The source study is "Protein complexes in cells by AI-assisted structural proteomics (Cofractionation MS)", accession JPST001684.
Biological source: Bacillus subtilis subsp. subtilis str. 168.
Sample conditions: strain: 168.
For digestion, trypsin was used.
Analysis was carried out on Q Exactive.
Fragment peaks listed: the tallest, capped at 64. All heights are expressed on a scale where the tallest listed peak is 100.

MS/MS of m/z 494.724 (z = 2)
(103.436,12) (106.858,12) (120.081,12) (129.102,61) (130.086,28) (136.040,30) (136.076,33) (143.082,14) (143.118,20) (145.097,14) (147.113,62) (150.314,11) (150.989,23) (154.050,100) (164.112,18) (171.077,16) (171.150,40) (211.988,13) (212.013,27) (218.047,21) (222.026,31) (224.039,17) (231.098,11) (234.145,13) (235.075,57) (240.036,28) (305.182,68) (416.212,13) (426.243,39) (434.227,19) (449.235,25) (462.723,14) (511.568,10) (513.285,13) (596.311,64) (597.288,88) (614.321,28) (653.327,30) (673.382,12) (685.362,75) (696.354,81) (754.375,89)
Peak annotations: y1 (147.113), y2 (234.145), y3 (305.182), y5 (449.235), y6 (596.311), y7 (653.327), y8 (754.375), b2 (235.075), y1-H2O (129.102), y1-NH3 (130.086), b2-CH4SO (171.077), prec-CH4SO^2+ (462.723), imm F (120.081)
What it could be:
1. SM(ox)TGFGSASK: confident
Chemical formula: C40H65N11O16S; Theoretical neutral mass: 987.4331 Da; Explained intensity: 39%; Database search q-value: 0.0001; From protein: Endoribonuclease YloC (yloC, O34441); Protein positions: 4-13; Taxon: Bacillus subtilis; Order not shown by the fragments: S1-M2, G6-S7